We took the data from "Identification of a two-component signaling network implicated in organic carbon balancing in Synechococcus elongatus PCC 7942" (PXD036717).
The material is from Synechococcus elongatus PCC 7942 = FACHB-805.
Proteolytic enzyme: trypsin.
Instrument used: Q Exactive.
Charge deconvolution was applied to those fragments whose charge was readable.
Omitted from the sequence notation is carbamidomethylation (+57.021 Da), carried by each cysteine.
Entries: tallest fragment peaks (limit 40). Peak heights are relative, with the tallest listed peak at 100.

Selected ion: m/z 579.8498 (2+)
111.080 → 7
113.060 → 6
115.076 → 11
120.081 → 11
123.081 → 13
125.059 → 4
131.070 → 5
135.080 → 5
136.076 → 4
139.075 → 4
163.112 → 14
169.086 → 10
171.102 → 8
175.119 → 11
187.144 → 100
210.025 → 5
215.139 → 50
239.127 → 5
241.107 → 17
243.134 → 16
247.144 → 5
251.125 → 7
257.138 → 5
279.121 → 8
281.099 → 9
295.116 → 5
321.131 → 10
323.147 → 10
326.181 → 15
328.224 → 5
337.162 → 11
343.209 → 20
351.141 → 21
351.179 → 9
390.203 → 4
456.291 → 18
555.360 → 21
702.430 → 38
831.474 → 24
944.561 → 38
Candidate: TILEFVIPAR - 99%
Mods: none
Chemical formula: C55H91N13O14
Monoisotopic mass: 1157.6808 Da
Mass error: +3.6 ppm
Intensity explained: 64%
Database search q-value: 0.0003
Neutral mass: 1157.685 Da
Order taken from the database: T1-I2, P8-A9
Labelled peaks: a(2) at 187.144; b(2) at 215.139; y(6) at 702.430; y(8) at 944.561; y(7) at 831.474; y(5) at 555.360; y(3) at 343.209; y(4) at 456.291; int LE at 243.134; y(3)-17 at 326.181; imm. F at 120.081; y(1) at 175.119; b(3) at 328.224; int FV at 247.144; int LEF at 390.203